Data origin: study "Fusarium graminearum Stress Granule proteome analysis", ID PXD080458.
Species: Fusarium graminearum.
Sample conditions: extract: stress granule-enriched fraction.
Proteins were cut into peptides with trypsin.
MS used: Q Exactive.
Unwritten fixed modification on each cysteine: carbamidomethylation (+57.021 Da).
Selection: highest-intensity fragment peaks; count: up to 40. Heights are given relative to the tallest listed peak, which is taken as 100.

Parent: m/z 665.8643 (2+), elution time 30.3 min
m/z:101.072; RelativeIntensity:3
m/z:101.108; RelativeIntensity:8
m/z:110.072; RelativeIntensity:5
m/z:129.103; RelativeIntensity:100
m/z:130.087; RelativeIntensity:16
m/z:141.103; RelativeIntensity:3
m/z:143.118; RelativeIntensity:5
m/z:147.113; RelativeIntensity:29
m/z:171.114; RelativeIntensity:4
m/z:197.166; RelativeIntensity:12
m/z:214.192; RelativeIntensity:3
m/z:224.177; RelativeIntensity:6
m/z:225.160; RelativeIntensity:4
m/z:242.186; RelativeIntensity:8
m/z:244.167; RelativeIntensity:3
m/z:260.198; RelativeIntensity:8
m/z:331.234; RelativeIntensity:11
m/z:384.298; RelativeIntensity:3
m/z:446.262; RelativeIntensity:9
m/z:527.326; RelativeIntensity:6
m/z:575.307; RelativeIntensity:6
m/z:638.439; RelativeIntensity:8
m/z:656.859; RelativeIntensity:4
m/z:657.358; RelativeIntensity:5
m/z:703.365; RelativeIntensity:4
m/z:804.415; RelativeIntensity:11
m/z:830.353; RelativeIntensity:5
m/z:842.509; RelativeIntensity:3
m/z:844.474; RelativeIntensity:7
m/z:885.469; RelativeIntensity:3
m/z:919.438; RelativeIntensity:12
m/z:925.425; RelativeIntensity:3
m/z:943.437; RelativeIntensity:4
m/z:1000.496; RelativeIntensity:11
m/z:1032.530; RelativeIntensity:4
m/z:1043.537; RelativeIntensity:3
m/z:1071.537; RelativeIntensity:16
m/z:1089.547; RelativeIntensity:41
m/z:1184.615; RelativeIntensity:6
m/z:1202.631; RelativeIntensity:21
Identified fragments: y1+ +K at 147.113 | y2+ +L at 260.198 | y3+ +A at 331.234 | y4+ +D at 446.262 | y5+ +E at 575.307 | y6+ +Q at 703.365 | y7+ +T at 804.415 | y8+ +D at 919.438 | y9+ +L at 1032.530 | y10+ +G at 1089.547 | y11+ +L at 1202.631 | b2+ +KL at 242.186 | b5+ +GLD at 527.326 | b8+ +TQE at 885.469 | b9+ +D at 1000.496 | b10+ +A at 1071.537 | b11+ +L at 1184.615 | y1-H2O+ at 129.103 | y1-NH3+ at 130.087 | b2-H2O+ at 224.177 | b2-NH3+ at 225.160 | a1+ at 101.108 | a2+ at 214.192 | a10+ at 1043.537 | precursor-H2O++ at 656.859 | precursor-NH3++ at 657.358 | internal LG-CO at 143.118 | internal LG at 171.114 | Q immonium at 101.072
Best match: KLGLDTQEDALK (confident, 99%)
Modified residues: none; Molecular formula: C57H99N15O21; Precursor error: +0.0 ppm; Backbone bonds with an ion: 11 of 11; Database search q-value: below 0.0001; Protein: Oxidoreductase (FUG_LOCUS511796, A0A4U9EPK0); Protein positions: 260-271; Residues whose order the peaks leave open: none